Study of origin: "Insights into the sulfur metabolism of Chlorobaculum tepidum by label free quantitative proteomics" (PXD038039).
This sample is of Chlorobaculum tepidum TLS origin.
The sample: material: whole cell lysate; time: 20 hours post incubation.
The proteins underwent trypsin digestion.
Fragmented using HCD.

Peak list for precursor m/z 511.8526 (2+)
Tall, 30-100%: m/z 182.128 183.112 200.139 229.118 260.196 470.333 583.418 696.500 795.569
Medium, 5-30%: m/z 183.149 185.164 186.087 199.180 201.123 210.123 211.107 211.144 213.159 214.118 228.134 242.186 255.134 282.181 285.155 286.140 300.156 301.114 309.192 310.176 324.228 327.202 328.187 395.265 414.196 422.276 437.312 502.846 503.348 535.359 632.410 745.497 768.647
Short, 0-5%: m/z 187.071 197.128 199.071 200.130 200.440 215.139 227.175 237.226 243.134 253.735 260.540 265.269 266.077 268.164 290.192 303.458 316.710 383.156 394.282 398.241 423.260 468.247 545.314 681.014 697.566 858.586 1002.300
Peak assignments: y2 (260.196), y4 (470.333), y5 (583.418), y6 (696.500), y7 (795.569), b2 (228.134), b3 (327.202), y2-H2O (242.186), b2-H2O (210.123), b2-NH3 (211.107), b3-H2O (309.192), b3-NH3 (310.176), b4-H2O (422.276), b4-NH3 (423.260), b5-H2O (535.359), b6-H2O (632.410), b7-H2O (745.497), b8-H2O (858.586), a2 (200.139), parent-H2O^2 (502.846), int IP-CO (183.149), int VI-CO (185.164), int II-CO (199.180), int IP (211.144), int VI (213.159), int II (227.175), int IIP (324.228), int IIPI (437.312), parent-H2O^2+i (503.348)
What it could be:
- QVVIIPILK - 99%
Mods: none; Formula: C50H91N11O11; Calculated monoisotopic mass: 1021.6900 Da; Mass error: +0.7 ppm; Bond coverage: 5 of 8; Species: Chlorobaculum tepidum